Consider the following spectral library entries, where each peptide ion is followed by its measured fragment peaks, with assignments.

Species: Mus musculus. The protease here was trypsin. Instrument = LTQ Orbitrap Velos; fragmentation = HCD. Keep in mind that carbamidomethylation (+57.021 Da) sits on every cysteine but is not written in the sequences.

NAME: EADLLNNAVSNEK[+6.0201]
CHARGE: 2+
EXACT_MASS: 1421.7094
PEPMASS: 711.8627
mz|Rel. Int.|Ion
102.0552|2|a1
110.0716|6|
120.0812|13|
129.1022|7|
134.9928|2|
135.1224|15|y1-H2O
136.1066|2|y1-NH3
143.1176|2|
173.0922|3|a2
175.1191|12|
178.0536|3|
182.1292|2|
183.0771|3|b2-H2O
183.1502|3|
200.1392|7|
202.0828|2|
210.0251|6|
210.1233|3|
211.1437|2|
228.1338|2|
234.1238|6|
242.1492|2|
250.1851|2|
264.1623|2|y2-H2O
298.1033|10|b3-H2O
300.1301|2|
316.1151|3|b3
359.2404|2|
360.1990|8|
396.2205|2|y3
446.2207|6|
470.3335|3|
483.2504|9|y4
582.3158|3|y5
599.3502|3|
703.9258|2|
713.4657|100|
853.4508|8|
854.4704|3|
881.4386|11|y8
994.5152|5|y9
1063.5826|18|
1065.6118|3|
Confidence: 0.99